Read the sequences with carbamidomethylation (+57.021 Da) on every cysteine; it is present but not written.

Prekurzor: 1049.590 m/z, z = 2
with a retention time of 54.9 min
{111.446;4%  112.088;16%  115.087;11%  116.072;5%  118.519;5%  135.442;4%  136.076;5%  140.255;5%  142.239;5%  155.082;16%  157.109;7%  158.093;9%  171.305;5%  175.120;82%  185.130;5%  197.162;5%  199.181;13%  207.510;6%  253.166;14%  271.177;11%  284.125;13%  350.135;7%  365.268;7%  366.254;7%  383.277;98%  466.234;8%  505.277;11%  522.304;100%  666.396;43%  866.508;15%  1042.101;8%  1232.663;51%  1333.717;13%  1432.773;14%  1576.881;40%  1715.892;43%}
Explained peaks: y1 +R 175.120, y4 +YAL 522.304, y11 1232.663, y12 +T 1333.717, y13 +V 1432.773, y16 +PGE 1715.892, b3 +LLR 383.277, b6 +PGE 666.396, b8 +VT 866.508, b15 1576.881, y1-H2O 157.109, y1-NH3 158.093, y2-NH3 271.177, y4-NH3 505.277, b3-H2O 365.268, b3-NH3 366.254, a2 199.181, PG internal 155.082, AL internal 185.130, PGE internal 284.125, Imm-R-NH3 112.088, Imm-Y 136.076
Leading candidate: LLRPGEVTPGLSQVEYALR
Match probability: 90%
Runners-up: nothing close
PTMs: none | Molecular formula: C94H156N26O28 | Calculated monoisotopic mass: 2097.1582 Da | Share of listed intensity explained: 87% | Protein: Xaa-Pro aminopeptidase 3 (XPNPEP3, Q9NQH7) | Precursor neutral mass: 2097.165 Da

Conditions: The sample was obtained from Homo sapiens. Acquired with HCD fragmentation.